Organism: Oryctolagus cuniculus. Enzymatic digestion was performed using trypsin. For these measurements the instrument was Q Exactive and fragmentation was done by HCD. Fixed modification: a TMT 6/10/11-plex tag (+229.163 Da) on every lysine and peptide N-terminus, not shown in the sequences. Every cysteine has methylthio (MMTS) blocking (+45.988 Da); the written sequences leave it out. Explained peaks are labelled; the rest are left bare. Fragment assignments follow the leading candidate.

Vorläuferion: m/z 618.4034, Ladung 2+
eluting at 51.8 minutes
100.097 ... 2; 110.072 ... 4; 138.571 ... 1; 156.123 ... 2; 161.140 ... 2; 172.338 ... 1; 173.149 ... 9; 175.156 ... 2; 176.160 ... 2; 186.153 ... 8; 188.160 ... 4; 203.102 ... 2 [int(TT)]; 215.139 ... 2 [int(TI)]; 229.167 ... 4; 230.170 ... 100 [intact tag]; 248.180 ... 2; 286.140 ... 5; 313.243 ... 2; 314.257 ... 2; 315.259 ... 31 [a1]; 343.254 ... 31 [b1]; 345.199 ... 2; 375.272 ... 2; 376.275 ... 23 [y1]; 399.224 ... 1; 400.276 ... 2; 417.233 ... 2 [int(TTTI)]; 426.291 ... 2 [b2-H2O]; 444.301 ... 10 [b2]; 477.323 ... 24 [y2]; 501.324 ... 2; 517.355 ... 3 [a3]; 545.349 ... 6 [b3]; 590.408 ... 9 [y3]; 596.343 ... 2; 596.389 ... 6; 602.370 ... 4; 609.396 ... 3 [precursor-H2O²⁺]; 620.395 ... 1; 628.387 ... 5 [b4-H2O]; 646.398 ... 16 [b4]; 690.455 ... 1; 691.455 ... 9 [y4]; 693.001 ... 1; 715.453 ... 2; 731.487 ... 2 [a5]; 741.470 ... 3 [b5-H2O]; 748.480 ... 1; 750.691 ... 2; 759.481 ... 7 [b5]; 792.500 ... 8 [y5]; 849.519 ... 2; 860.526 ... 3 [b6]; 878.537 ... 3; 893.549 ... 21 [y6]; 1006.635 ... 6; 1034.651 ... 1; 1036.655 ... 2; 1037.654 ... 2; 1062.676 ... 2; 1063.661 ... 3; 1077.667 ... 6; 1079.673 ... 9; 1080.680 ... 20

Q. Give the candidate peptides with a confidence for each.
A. ITTTITK
P(correct): 98%
Not ruled out: none found

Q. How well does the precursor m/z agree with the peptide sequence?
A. Using the theoretical m/z of 618.4024, one obtains an error of +1.6 ppm.